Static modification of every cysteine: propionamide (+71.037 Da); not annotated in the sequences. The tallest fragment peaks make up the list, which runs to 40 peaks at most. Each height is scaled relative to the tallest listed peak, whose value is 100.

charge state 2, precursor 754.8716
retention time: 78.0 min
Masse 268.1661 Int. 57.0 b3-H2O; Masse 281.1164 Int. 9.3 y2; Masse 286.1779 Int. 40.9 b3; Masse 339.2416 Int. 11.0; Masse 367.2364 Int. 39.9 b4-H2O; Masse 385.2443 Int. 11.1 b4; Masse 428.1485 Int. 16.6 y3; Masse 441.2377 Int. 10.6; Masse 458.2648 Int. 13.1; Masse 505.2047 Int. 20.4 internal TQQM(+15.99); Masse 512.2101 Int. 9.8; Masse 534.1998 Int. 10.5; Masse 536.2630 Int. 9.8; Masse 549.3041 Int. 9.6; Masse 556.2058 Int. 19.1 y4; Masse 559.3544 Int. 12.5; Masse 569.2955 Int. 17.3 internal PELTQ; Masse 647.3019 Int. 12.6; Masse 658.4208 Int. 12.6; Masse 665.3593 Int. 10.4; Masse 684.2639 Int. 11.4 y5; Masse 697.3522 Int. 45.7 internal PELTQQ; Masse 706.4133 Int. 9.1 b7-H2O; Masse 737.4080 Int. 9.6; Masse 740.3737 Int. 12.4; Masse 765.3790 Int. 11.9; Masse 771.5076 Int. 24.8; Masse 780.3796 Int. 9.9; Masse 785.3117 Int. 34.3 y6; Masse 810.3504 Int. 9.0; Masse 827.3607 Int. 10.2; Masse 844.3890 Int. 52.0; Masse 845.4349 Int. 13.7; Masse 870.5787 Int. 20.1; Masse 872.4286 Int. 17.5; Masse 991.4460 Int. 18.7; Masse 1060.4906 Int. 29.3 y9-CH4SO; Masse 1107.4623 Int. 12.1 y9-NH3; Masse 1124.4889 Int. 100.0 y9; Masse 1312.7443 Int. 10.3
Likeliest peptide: ALTVPELTQQM(+15.99)FD (prob. 99%)
Chemical formula: C66H105N15O23S; Calculated monoisotopic mass: 1507.7228 Da; Error: +3.8 ppm; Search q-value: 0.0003; Precursor neutral mass: 1507.729 Da; Peptide ends: one end was not made by the enzyme

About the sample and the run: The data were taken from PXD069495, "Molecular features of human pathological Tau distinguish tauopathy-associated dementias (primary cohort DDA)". This one is from Homo sapiens. Experimental condition: material: cerebral cortex; clinical group: chronic traumatic encephalopathy; extract: sarkosyl-insoluble fraction. The peptides result from digestion with trypsin. Instrument for these spectra: timsTOF Pro.